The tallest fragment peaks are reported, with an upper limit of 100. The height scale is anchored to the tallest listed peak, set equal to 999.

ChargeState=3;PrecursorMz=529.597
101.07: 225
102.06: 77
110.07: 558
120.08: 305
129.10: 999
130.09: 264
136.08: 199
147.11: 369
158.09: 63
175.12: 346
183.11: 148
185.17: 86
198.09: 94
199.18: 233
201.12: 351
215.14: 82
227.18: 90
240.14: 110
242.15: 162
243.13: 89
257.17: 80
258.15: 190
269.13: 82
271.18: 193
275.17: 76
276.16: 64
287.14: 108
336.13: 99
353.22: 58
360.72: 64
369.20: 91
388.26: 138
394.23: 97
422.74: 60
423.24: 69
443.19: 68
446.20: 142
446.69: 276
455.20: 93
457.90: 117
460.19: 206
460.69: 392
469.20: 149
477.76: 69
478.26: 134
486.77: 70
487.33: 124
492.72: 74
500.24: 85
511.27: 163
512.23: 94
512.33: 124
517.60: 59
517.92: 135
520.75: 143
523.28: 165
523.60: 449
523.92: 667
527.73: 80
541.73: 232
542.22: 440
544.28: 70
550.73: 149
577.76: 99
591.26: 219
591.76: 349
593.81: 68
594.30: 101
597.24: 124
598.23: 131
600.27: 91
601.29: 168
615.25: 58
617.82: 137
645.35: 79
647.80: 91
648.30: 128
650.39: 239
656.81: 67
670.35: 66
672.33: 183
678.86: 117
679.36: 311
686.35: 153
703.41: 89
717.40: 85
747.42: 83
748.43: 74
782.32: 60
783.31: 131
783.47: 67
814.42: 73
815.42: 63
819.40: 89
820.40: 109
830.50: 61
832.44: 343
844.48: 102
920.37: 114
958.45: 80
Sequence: QSHFDQGHYVLQK
ID confidence: firm, 99%
Other possibilities: -
Modifications: none
Molecular formula: C71H103N21O21
Monoisotopic mass: 1585.7637 Da
Explained intensity: 58%
Bond coverage: 11 of 12
From protein: histidine kinase (DVU_0755, Q72E24)
Protein positions: 276-288
Observed mass: 1585.769 Da
Fragment matches: y1-18 (129.10); parent-17^3 (523.92); immonium H (110.07); parent-18^3 (523.60); b9-17^2 (542.22); b8-17^2 (460.69); y1 (147.11); b10-17^2 (591.76); immonium F (120.08); y1-17 (130.09); y5 (650.39); b9-18^2 (541.73); a1 (101.07); b10-18^2 (591.26); b8-18^2 (460.19); immonium Y (136.08); y2-17 (258.15); internal-LQ (242.15); y11^2 (686.35); b8^2 (469.20); b9^2 (550.73); y3 (388.26); y10^2 (617.82); y8-17^2 (478.26); b7-17 (783.31); b5-17 (598.23); b11-17^2 (648.30); y4 (487.33); b5-18 (597.24); y11^3 (457.90); b8-17 (920.37); y7 (844.48); b3-17 (336.13); y6^2 (394.23); b2-18 (198.09); b10^2 (600.27); b11-18^2 (647.80); y2 (275.17); y8^2 (486.77); y9^2 (544.28); b11^2 (656.81); y7^2 (422.74); b7-18 (782.32); b5 (615.25)
Further peaks fit a co-eluting peptide: EVGIKTHFATMGHR, charge 3, m/z 528.61; its peaks: y1 (175.12); y3 (369.20); y4 (500.24); y5 (601.29); y6 (672.33); y7 (819.40)

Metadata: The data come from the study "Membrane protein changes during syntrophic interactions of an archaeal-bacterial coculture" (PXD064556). The study covers Nitratidesulfovibrio vulgaris str. Hildenborough and Methanococcus maripaludis S2. Sample details: material: whole cells; medium: CCMA medium, anaerobic, 37 °C; time: stationary phase. For digestion, trypsin was used. Mass spectrometer Orbitrap Exploris 480, fragmentation HCD.